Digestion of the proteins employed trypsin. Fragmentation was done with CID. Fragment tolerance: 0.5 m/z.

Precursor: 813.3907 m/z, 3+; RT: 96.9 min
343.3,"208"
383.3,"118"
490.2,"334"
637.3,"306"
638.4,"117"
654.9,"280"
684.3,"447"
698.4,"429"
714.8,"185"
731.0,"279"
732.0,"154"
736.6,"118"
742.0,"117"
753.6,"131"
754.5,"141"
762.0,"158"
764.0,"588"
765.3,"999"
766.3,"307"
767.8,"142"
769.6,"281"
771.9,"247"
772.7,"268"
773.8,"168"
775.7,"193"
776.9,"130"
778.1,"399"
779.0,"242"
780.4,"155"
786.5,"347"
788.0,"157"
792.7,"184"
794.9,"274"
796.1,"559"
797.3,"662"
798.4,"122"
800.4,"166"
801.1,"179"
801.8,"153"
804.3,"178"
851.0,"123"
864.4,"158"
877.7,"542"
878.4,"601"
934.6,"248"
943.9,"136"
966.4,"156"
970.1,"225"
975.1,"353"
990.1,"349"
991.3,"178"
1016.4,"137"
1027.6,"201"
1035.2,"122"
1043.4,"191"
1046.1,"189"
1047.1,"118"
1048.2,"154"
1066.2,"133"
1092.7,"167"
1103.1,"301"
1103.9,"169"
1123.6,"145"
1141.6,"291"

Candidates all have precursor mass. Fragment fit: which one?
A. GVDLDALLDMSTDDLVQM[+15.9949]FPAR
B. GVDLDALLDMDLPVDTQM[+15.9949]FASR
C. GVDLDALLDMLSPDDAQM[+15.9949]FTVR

The answer is A, GVDLDALLDMSTDDLVQM[+15.9949]FPAR. Count of matched b and y ions: 18 for A, 10 for B and 10 for C.

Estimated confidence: 99%
Peak assignments: 343.3 y3 | 490.2 y4 | 637.3 y5 | 765.3 y6 | 383.3 y6++ | 864.4 y7 | 654.9 y11++ | 698.4 y12++ | 764.0 y13++ | 877.7 y15++ | 934.6 y16++ | 970.1 y17++ | 1027.6 y18++ | 1141.6 y20++ | 684.3 b7 | 797.3 b8 | 1043.4 b10 | 788.0 b15++ | 975.1 b18++ | 1123.6 b21-H2O++ | 638.4 y5 M+1 | 766.3 y6 M+1 | 798.4 b8 M+1